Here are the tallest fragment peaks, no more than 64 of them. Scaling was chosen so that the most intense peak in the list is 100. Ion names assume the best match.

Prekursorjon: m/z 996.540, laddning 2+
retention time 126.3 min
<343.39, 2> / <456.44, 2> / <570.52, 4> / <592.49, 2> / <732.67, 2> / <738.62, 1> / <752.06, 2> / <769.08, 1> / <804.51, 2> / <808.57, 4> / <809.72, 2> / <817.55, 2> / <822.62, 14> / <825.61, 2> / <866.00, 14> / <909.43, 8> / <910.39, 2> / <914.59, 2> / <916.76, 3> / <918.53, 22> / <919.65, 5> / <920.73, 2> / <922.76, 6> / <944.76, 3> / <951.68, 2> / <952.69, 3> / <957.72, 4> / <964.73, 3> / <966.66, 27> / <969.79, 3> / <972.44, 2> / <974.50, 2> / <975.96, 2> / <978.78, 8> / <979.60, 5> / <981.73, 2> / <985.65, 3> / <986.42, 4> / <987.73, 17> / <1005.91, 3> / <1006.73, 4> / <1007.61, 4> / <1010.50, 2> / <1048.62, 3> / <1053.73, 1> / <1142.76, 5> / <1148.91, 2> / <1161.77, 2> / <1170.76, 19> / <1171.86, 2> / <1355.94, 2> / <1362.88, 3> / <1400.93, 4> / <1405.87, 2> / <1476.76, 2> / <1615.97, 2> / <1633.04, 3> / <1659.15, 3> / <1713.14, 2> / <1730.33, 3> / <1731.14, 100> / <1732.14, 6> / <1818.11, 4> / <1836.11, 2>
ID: not identified
Measured neutral mass: 1991.065 Da

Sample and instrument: Organism of origin: Mus musculus. Recorded for this sample: strain: Diversity Outbred; material: heart; mixed in run: 10 mice of ages 6, 12 and 18 months, both sexes. Peptides were produced with trypsin as the protease. Fragment spectra were generated by CID and measured on Orbitrap Fusion. Expect fragment mass errors of up to 0.5 m/z.